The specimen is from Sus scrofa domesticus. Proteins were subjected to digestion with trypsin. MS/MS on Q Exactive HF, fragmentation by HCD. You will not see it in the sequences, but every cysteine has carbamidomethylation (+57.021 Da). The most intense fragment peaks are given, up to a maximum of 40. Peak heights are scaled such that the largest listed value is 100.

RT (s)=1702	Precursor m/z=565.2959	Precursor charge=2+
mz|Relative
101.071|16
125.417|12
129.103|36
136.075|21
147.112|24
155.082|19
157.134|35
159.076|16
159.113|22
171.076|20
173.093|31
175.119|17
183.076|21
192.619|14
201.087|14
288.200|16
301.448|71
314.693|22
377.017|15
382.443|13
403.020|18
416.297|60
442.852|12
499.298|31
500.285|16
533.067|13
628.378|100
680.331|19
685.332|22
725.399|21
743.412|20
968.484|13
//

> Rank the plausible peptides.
{"EASVDPDLRK": "99%"}

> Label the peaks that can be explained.
147.112 [y1] | 416.297 [y3] | 628.378 [y5] | 314.693 [y5^2+] | 743.412 [y6] | 201.087 [b2] | 129.103 [y1-18] | 725.399 [y6-18] | 183.076 [b2-18] | 173.093 [a2]